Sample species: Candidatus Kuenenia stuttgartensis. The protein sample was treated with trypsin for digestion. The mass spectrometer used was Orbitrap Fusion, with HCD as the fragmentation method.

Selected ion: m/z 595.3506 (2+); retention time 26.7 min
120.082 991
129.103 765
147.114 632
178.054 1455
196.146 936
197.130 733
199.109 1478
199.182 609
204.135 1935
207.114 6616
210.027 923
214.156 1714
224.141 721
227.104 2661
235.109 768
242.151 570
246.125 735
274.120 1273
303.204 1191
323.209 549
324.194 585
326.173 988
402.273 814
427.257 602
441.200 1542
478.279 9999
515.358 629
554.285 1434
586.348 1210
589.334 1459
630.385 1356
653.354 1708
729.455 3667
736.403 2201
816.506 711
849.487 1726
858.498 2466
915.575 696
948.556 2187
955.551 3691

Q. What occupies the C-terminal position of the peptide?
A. Lysine, written K.

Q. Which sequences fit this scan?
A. QIVLFANSLGK (99%)

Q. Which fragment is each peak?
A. 120.082 -> immonium F, 129.103 -> y1-H2O, 147.114 -> y1, 204.135 -> y2, 214.156 -> a2, 224.141 -> b2-H2O, 242.151 -> b2, 323.209 -> b3-H2O, 324.194 -> b3-NH3, 586.348 -> precursor-H2O^2+, 589.334 -> y6, 736.403 -> y7, 849.487 -> y8, 948.556 -> y9
Looks chimeric with: SFPEVDIVVGK, 2+, precursor 595.33. Ions: 235.109 -> b2, 303.204 -> y3, 402.273 -> y4, 515.358 -> y5, 630.385 -> y6, 729.455 -> y7, 858.498 -> y8, 955.551 -> y9